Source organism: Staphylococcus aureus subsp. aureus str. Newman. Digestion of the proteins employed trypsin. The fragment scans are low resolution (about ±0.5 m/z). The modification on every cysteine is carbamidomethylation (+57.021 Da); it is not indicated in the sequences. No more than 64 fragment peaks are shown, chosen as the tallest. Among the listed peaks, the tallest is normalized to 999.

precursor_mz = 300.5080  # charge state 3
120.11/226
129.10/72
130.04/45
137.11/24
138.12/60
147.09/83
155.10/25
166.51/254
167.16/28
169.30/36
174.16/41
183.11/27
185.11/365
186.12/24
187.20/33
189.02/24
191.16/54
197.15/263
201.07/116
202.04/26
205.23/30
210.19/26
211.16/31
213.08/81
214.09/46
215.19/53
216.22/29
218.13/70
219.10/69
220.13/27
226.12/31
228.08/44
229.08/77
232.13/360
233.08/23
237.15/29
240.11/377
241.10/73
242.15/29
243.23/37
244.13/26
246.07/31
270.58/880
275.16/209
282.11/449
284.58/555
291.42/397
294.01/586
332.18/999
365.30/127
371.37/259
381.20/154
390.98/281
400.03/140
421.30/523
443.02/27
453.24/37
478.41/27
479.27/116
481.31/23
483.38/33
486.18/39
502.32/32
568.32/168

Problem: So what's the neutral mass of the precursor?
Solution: 898.502 Da, calculated as (m/z − 1.00728) × 3.

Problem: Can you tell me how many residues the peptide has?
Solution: Residue count: 9.

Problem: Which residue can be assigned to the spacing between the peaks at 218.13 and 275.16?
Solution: Between the peaks lies a gap of 57.03, matching glycine (G), for which the residue mass is 57.02.

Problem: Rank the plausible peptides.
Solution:
#1 AHVIFGGAK: 0.95

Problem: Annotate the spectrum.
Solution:
mz,ion
147.09,y(1)
218.13,y(2)
275.16,y(3)
332.18,y(4)
166.51,y(4)²⁺
479.27,y(5)
240.11,y(5)²⁺
421.30,b(4)
568.32,b(5)
284.58,b(5)²⁺
201.07,y(2)-NH3
120.11,imm F

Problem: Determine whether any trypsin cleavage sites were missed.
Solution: No, none.

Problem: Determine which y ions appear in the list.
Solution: y1, y2, y3, y4 and y5.

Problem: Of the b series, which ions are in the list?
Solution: b4 and b5.

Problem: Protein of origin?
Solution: Uncharacterized protein (NWMN_0677, A0A0H3K7H0), residues 136 to 144.